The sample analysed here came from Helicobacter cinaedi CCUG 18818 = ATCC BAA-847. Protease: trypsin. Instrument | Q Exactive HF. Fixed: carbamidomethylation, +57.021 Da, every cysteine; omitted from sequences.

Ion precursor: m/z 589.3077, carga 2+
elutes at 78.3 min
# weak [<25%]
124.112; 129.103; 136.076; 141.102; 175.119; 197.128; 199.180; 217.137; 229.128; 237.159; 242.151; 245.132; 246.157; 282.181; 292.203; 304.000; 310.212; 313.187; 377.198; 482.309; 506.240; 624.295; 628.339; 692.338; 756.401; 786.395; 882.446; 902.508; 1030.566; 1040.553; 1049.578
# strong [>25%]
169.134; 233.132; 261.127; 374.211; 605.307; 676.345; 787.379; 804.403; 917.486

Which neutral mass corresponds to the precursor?
With 1.00728 as the proton mass, (m/z − 1.00728) × 2 = 1176.601 Da.

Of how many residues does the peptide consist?
Length: 10 residues.

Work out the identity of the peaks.
175.12: y1
197.13: b2-CH4SO
229.13: y2-NH3
233.13: a2
242.15: int(LQ)
246.16: y2
261.13: b2
310.21: b3-CH4SO
313.19: int(LQA)
374.21: b3
377.20: y3
506.24: y4
605.31: y5
676.35: y6
786.40: y7-H2O
787.38: y7-NH3
804.40: y7
917.49: y8
1030.57: y9

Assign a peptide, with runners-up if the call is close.
M(ox)LLQAVEMAR (confidence 99%)

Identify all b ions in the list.
b2 and b3.